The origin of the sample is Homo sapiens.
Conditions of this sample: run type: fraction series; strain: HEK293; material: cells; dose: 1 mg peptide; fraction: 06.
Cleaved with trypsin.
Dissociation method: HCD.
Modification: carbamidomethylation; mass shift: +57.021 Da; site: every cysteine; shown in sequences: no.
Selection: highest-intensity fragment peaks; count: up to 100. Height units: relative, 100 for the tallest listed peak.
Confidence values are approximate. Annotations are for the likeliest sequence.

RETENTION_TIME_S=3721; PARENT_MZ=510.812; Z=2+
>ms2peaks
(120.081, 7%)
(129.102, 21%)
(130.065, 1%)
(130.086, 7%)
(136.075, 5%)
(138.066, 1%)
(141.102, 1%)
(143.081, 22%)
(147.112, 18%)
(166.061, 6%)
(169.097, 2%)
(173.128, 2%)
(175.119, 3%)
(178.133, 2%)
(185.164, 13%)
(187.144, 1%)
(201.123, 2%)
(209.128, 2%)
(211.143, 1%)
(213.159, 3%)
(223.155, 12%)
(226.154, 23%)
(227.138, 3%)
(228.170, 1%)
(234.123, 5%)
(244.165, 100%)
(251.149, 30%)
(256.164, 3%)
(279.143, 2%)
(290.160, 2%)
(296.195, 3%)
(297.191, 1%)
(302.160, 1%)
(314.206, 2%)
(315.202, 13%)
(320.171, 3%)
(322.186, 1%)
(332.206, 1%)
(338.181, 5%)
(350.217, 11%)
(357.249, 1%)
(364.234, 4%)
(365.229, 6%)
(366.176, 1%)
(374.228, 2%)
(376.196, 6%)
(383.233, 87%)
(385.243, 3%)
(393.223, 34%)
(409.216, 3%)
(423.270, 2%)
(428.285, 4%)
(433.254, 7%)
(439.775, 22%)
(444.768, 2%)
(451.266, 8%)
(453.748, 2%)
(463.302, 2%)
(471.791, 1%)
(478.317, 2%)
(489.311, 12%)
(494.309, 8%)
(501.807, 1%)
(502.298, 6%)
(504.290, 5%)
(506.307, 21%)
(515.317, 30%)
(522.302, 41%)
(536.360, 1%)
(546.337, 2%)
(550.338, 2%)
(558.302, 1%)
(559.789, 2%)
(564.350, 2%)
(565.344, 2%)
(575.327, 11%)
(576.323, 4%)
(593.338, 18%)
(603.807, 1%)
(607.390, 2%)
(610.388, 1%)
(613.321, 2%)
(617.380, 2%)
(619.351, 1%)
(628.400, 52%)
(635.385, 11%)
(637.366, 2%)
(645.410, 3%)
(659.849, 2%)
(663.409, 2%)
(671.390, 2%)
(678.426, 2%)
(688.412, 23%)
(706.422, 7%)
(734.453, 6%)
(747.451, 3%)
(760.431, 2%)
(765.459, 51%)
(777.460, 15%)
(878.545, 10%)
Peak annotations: 147.112 -> y1; 244.165 -> y2; 315.202 -> y3; 428.285 -> y4; 515.317 -> y5; 628.400 -> y6; 765.459 -> y7; 383.233 -> y7^2+; 878.545 -> y8; 439.775 -> y8^2+; 143.081 -> b1; 256.164 -> b2; 393.223 -> b3; 506.307 -> b4; 593.338 -> b5; 706.422 -> b6; 777.460 -> b7; 129.102 -> y1-18; 130.086 -> y1-17; 226.154 -> y2-18; 227.138 -> y2-17; 297.191 -> y3-18; 610.388 -> y6-18; 747.451 -> y7-18; 374.228 -> y7-18^2+; 575.327 -> b5-18; 688.412 -> b6-18; 228.170 -> a2; 365.229 -> a3; 565.344 -> a5; 678.426 -> a6; 501.807 -> prec-18^2+; 502.298 -> prec-17^2+; 141.102 -> AP-28 internal; 169.097 -> AP internal; 173.128 -> LS-28 internal; 201.123 -> LS internal; 223.155 -> IH-28 internal; 251.149 -> IH internal; 296.195 -> LSL-18 internal; 314.206 -> LSL internal; 320.171 -> HLS-18 internal; 338.181 -> HLS internal; 364.234 -> IHL internal; 385.243 -> LSLA internal; 451.266 -> IHLS internal
Proposed sequence: (carb)-VIHLSLAPK - very high
Mods: carbamylation on the N-terminus
Formula: C47H81N13O12
Calculated monoisotopic mass: 1019.6128 Da
Explained intensity: 76%
Organism: Homo sapiens
Observed mass: 1019.609 Da
Order taken from the database: none